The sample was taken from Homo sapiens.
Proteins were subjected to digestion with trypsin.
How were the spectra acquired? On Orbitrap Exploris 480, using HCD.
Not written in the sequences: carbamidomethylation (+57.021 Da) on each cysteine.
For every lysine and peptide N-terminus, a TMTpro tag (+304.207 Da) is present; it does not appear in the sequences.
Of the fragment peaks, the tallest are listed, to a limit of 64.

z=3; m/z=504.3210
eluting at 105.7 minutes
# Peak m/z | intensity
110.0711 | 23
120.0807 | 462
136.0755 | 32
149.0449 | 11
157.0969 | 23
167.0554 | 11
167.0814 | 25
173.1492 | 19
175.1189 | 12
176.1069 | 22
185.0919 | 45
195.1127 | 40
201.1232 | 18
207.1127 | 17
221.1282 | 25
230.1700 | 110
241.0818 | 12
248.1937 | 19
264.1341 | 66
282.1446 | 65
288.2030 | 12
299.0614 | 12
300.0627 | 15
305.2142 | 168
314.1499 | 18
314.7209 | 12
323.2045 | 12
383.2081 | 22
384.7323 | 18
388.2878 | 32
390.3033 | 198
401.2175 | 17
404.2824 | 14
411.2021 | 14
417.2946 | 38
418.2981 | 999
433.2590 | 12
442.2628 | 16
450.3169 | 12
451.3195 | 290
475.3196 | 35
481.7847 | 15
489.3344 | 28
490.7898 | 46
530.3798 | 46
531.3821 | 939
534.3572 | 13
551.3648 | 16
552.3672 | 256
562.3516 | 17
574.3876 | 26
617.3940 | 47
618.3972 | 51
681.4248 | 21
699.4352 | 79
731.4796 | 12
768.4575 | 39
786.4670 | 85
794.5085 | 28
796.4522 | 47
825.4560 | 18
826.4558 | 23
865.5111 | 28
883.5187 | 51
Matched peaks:
y1 +K: 451.32
y2 +T: 552.37
y3 +F: 699.44
y4 +S: 786.47
y5 +P: 883.52
y5^2+: 442.26
y6^2+ +P: 490.79
b1 +L: 418.30
b2 +I: 531.38
y2-H2O: 534.36
y3-H2O: 681.42
y4-H2O: 768.46
y4-H2O^2+: 384.73
y5-H2O: 865.51
y5-H2O^2+: 433.26
y6-H2O^2+: 481.78
b5-H2O: 794.51
a1: 390.30
internal-PS-CO: 157.10
internal-PS-H2O: 167.08
internal-PS: 185.09
internal-PP: 195.11
internal-PPS-H2O: 264.13
internal-PPS: 282.14
Imm-F: 120.08
whole tag: 305.21
Proposed sequence: LIPPSFTK (confidence 0.50); IIPPSFTK (confidence 0.50)
The sequence fits with Ile and with Leu.
Precursor neutral mass: 1509.941 Da